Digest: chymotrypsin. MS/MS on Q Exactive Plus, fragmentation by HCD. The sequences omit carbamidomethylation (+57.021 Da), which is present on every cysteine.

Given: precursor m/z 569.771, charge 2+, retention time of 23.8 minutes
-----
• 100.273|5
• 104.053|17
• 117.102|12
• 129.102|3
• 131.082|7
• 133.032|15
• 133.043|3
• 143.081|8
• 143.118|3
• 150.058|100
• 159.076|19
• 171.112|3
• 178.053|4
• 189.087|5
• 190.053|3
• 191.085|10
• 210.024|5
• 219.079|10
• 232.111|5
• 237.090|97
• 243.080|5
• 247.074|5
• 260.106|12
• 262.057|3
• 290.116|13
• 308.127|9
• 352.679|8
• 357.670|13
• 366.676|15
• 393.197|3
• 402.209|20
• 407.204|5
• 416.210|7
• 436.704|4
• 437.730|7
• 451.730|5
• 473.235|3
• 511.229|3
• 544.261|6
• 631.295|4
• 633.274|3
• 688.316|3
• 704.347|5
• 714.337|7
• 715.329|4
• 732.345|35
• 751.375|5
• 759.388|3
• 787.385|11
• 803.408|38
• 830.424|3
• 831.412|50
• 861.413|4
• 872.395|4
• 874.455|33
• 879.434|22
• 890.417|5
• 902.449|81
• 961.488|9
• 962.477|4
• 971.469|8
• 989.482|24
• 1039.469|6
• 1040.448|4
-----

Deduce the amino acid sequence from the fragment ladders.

A neutral mass of 1137.527 Da follows from the precursor at m/z 569.771 with charge 2+.

y ions read from the C-terminal end; the starting point is water plus a proton (19.018):
y1 150.058: +131.040 = M
y2 237.090: +87.032 = S
y3 308.127: +71.037 = A
y? 751.375: +443.248 = a gap, not read here
y? 879.434: +128.059 = Q
y? 1039.469: +160.035 = C(+57.02)
End of the y ladder to MH+: 99.07 = V

The b series goes from the N-terminus, and its starting value is a proton (1.007):
b2 260.106: +259.099 = a mass that would fit C(+57.02) + V, or M + Q
b4 544.261: +284.155 = a mass that would fit Q + R
b5 631.295: +87.034 = S
b6 732.345: +101.050 = T
b7 831.412: +99.067 = V
b8 902.449: +71.037 = A
b9 989.482: +87.033 = S
From the last b ion to the whole peptide (MH+, less water): 131.04 = M

Given the precursor mass, the b ion at 544.261 and the y ion at 751.375 break bonds that are 156.09 apart: R

The matching peptide is VCQRSTVASM; 1137.527 Da is its calculated mass.

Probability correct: 0.99
Peaks accounted for: 150.06 = y1, 237.09 = y2, 902.45 = b8, 831.41 = b7, 732.35 = b6, 874.46 = a8, 989.48 = b9, 879.43 = y8, 159.08 = int. AS, 104.05 = M immonium, 366.68 = b6 2+, 290.12 = y3-H2O, 357.67 = b6-H2O 2+, 260.11 = b2, 219.08 = y2-H2O, 961.49 = a9, 308.13 = y3, 971.47 = b9-H2O, 714.34 = b6-H2O, 416.21 = b7 2+, 131.08 = int. AS-CO, 1039.47 = y9, 544.26 = b4, 751.38 = y7, 704.35 = a6, 189.09 = int. ST, 232.11 = a2, 451.73 = b8 2+, 631.30 = b5, 143.12 = int. VA-CO, 133.04 = C(cam) immonium, 171.11 = int. VA, 511.23 = y9-H2O 2+